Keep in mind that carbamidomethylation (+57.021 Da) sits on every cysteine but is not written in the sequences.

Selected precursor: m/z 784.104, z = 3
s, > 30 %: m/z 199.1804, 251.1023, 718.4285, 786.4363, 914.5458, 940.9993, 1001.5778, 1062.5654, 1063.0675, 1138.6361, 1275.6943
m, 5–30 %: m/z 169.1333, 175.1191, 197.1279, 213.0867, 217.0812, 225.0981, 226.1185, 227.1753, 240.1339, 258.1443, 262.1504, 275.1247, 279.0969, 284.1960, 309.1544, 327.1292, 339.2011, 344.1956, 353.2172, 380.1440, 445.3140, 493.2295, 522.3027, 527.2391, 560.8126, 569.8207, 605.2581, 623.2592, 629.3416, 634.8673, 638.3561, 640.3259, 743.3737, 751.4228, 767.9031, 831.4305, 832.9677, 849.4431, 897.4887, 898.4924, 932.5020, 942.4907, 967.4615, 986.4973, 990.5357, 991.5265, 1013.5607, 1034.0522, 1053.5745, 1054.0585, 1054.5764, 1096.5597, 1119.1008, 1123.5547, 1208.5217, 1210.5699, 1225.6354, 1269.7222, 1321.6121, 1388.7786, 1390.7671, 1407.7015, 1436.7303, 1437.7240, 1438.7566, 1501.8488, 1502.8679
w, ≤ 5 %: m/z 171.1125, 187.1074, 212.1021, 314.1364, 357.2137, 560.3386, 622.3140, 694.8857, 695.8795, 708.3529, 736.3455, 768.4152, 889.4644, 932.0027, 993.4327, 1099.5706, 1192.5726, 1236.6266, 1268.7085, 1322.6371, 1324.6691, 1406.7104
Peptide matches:
#1 ILGSVSEYILHHSPVPVFISR, near certain, 99%
Mods: none; Cleavages seen: 17 of 20; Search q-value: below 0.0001; Neutral mass: 2349.290 Da; Residues whose order the peaks leave open: P14-V15, P16-V17, F18-I19
What each peak is:
175.1191 → y1
262.1504 → y2
522.3027 → y4
718.4285 → y6
914.5458 → y8
1001.5778 → y9
1138.6361 → y10
569.8207 → y10++
1275.6943 → y11
638.3561 → y11++
1388.7786 → y12
694.8857 → y12++
1501.8488 → y13
832.9677 → y14++
897.4887 → y15++
940.9993 → y16++
990.5357 → y17++
1034.0522 → y18++
1062.5654 → y19++
1119.1008 → y20++
227.1753 → b2
284.1960 → b3
849.4431 → b8
560.8126 → y10-H2O++
629.3416 → y11-H2O++
932.0027 → y16-H2O++
1054.0585 → y19-NH3++
353.2172 → b4-H2O
831.4305 → b8-H2O
199.1804 → a2
169.1333 → int. PV-CO
171.1125 → int. LG
187.1074 → int. SV
197.1279 → int. PV
217.0812 → int. SE
225.0981 → int. HS
240.1339 → int. LGS-H2O
258.1443 → int. LGS
275.1247 → int. HH
344.1956 → int. PVF
357.2137 → int. LGSV
380.1440 → int. SEY
1063.0675 → y19++ M+1
Looks chimeric with: DYLTDFSEHYASLGPPNPDNLPEDGKLK, 4+, precursor 783.88. Ions: b2 279.0969, y4 445.3140, b4 493.2295, y5 560.3386, y7 786.4363, y9 1013.5607, y11 1225.6354, y13 1436.7303

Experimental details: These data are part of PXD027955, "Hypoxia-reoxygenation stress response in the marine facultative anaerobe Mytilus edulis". organism=Mytilus edulis. The study tests how isolated mitochondria of the blue mussel respond to acute hypoxia-reoxygenation stress (10 min anoxia then 15 min reoxygenation) compared with normoxic controls. Enriched mitochondrial phosphoproteins were analysed by label-free LC-MS/MS in five biological replicates per condition. For digestion, trypsin was used. Note that the instrument was Q Exactive.